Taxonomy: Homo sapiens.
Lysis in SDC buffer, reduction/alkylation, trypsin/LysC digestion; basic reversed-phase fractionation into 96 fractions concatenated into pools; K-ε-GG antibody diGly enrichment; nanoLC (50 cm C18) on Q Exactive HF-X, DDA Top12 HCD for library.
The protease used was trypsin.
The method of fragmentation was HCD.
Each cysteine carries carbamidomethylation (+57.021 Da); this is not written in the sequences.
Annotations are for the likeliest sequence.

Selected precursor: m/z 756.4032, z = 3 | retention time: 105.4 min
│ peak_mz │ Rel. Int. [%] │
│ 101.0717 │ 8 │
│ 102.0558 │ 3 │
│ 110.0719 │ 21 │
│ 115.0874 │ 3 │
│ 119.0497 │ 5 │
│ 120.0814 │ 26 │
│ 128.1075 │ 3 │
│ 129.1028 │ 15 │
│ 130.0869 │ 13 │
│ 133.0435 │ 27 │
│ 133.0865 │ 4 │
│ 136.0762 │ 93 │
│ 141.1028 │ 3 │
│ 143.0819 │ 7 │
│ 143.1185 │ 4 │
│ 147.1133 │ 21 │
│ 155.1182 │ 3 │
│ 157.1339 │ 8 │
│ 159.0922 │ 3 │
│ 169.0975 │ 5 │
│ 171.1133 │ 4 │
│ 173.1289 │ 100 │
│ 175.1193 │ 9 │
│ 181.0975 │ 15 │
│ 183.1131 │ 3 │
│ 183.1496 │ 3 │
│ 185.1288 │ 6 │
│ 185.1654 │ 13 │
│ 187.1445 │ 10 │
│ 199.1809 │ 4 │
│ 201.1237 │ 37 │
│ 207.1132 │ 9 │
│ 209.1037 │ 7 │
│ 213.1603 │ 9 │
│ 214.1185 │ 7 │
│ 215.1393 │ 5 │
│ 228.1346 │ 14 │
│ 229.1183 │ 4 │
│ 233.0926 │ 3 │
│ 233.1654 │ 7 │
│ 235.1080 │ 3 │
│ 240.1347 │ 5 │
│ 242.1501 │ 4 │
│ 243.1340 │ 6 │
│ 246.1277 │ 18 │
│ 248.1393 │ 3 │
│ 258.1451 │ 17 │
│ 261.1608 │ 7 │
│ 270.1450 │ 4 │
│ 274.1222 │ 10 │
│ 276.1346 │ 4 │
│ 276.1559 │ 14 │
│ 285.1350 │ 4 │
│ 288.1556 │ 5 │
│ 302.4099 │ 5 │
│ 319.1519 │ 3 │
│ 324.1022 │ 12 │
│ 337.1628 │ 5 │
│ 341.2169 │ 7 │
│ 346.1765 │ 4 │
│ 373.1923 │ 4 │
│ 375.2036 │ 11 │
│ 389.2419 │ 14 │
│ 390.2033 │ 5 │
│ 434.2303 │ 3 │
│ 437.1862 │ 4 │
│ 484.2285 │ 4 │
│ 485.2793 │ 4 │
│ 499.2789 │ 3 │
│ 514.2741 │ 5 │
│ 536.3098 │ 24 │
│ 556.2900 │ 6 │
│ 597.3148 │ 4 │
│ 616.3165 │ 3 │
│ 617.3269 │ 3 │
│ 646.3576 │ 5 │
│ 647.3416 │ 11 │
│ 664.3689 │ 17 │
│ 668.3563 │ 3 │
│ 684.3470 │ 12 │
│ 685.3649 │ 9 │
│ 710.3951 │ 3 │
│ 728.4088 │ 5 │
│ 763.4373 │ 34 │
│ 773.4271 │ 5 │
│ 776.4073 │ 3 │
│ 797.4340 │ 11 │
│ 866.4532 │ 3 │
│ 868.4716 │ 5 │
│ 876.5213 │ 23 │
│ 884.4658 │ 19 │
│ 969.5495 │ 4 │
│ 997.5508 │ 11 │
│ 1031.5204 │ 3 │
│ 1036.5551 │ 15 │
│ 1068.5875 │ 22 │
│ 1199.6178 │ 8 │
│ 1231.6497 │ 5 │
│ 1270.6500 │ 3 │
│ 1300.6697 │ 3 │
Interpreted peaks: y1 = 147.11, y2 = 276.16, y3 = 389.24, y4 = 536.31, y5 = 664.37, y6 = 763.44, y7 = 876.52, y8 = 1036.56, y9 = 1199.62, y10 = 1270.65, b2 = 201.12, b3 = 288.16, b6 = 685.36, b8 = 884.47, b9 = 997.55, b9++ = 499.28, b10 = 1068.59, b11 = 1231.65, b15++ = 866.45, y1-H2O = 129.10, y1-NH3 = 130.09, y2-H2O = 258.15, y5-H2O = 646.36, y5-NH3 = 647.34, b2-H2O = 183.11, b3-H2O = 270.15, a2 = 173.13, a9 = 969.55, LA-CO internal = 157.13, LA internal = 185.13, IV-CO internal = 185.17, AY-CO internal = 207.11, HA internal = 209.10, IV internal = 213.16, LE-CO internal = 215.14, VQ internal = 228.13, LF-CO internal = 233.17, AY internal = 235.11, QL internal = 242.15, LE internal = 243.13, CI-CO internal = 246.13, QF-CO internal = 248.14, LF internal = 261.16, CI internal = 274.12, QF internal = 276.13, FH internal = 285.14, YC internal = 324.10, HAQ internal = 337.16, IVQ internal = 341.22, CIV internal = 373.19, VQF internal = 375.20, FLE internal = 390.20, YCI internal = 437.19, FHAQ internal = 484.23, Q immonium = 101.07, E immonium = 102.06, H immonium = 110.07, F immonium = 120.08, C(cam) immonium = 133.04, Y immonium = 136.08
Best candidate: SLSLFHAQLAYCIVQFLEK, 99%
Modifications: only the fixed ones | Formula: C106H163N25O28S | Error: +2.5 ppm | Intensity explained: 81% | Bonds covered: 14 of 18 | Protein match: Serine/threonine-protein phosphatase 2A 56 kDa regulatory subunit epsilon isoform (PPP2R5E, Q16537) | Protein positions: 276-294 | Precursor neutral mass: 2266.188 Da | Order not fixed by the main ion series: S1-L2, L4-H6, A7-Q8